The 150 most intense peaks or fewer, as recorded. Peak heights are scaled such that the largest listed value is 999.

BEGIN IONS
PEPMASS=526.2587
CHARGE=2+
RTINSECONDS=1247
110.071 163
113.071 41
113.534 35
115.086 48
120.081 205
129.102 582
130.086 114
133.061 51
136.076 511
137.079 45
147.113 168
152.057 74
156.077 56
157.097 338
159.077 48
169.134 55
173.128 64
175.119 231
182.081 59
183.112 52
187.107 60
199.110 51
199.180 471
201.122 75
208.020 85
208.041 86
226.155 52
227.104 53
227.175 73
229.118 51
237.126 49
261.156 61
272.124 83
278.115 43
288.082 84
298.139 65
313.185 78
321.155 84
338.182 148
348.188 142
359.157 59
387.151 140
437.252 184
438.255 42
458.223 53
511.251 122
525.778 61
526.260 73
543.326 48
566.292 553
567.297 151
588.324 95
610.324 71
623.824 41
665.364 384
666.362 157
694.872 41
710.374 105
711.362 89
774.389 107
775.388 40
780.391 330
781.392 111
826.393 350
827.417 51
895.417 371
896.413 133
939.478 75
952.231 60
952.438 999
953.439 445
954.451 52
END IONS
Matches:
  VGDDVEVYR - 99%
Modifications: none | Calculated monoisotopic mass: 1050.4982 Da | Precursor mass error: +4.4 ppm | Precursor neutral mass: 1050.503 Da
Peak annotations: 129.102 -> a2, 136.076 -> immonium Y, 137.079 -> immonium Y isotope, 157.097 -> b2, 175.119 -> y1, 201.122 -> int(VE-CO), 229.118 -> int(VE), 272.124 -> b3, 288.082 -> int(GDD), 321.155 -> y2-NH3, 338.182 -> y2, 359.157 -> a4, 387.151 -> b4, 437.252 -> y3, 438.255 -> y3 isotope, 526.260 -> prec++, 566.292 -> y4, 567.297 -> y4 isotope, 665.364 -> y5, 666.362 -> y5 isotope, 780.391 -> y6, 781.392 -> y6 isotope, 895.417 -> y7, 896.413 -> y7 isotope, 952.438 -> y8, 953.439 -> y8 isotope

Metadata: Protein digestion was performed with trypsin. Fragmentation by HCD; spectra measured on Q Exactive.